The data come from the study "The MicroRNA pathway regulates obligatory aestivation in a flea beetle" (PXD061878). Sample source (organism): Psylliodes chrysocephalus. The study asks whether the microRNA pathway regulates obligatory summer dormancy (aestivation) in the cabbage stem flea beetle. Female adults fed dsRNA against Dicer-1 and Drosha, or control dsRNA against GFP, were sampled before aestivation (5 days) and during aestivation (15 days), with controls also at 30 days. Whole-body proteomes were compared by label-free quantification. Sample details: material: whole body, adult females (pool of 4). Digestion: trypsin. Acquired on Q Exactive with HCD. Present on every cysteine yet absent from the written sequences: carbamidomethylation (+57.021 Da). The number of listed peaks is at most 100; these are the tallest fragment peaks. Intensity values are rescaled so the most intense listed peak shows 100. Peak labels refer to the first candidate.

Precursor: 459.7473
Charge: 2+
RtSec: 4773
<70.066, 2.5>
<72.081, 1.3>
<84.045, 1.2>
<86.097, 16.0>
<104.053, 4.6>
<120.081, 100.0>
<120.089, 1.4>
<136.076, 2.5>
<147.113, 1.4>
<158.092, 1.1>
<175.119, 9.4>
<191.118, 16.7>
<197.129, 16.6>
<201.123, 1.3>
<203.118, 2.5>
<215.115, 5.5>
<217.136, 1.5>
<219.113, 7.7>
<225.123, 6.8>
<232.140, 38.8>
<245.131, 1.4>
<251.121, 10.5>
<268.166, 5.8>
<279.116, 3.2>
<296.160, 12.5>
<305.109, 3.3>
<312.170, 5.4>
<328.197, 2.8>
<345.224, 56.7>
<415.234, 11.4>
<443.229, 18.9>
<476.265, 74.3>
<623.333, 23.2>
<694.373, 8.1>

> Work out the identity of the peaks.
175.119 is y1 +R; 232.140 is y2 +G; 345.224 is y3 +L; 476.265 is y4 +M; 623.333 is y5 +F; 312.170 is y5^2; 694.373 is y6 +A; 225.123 is b2 +[-17.0265]-QL; 296.160 is b3 +A; 443.229 is b4 +F; 158.092 is y1-NH3; 215.115 is y2-NH3; 328.197 is y3-NH3; 84.045 is a1; 197.129 is a2; 268.166 is a3; 415.234 is a4; 191.118 is int. AF-CO; 217.136 is int. ML-CO; 219.113 is int. AF; 245.131 is int. ML; 251.121 is int. FM-CO; 279.116 is int. FM; 86.097 is L/I immonium; 104.053 is M immonium; 120.081 is F immonium

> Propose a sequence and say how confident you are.
[-17.0265]-QLAFMLGR
Confidence: 99%